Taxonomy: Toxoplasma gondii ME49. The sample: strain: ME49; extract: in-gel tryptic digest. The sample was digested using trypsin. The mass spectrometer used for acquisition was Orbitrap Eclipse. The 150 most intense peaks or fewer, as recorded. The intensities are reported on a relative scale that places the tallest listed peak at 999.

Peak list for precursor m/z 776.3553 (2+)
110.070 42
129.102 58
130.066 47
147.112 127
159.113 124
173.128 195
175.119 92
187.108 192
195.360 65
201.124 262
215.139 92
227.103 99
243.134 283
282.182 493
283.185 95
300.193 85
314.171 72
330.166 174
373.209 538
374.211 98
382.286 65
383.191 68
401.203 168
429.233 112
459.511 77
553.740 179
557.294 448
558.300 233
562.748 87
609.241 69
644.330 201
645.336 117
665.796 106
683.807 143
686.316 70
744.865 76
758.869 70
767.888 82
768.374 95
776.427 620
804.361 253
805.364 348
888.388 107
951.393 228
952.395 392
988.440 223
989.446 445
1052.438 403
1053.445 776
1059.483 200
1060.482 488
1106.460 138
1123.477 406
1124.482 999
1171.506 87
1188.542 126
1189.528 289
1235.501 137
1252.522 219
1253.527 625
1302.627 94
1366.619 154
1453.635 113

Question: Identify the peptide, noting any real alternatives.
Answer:
* VSLEATM[Oxidation]C[Carbamidomethyl]SPSPEK (confidence 99%)

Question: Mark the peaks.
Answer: 147.112 is y1; 373.209 is y3; 557.294 is y5; 644.330 is y6; 804.361 is y7; 951.393 is y8; 1052.438 is y9; 1123.477 is y10; 1252.522 is y11; 187.108 is b2; 300.193 is b3; 429.233 is b4; 129.102 is y1-H2O; 988.440 is y9-CH4SO; 1059.483 is y10-CH4SO; 1106.460 is y10-NH3; 1235.501 is y11-NH3; 282.182 is b3-H2O; 159.113 is a2; 314.171 is int. LEA; 330.166 is int. SLE; 401.203 is int. SLEA; 283.185 is b3-H2O isotope; 374.211 is y3 isotope; 558.300 is y5 isotope; 645.336 is y6 isotope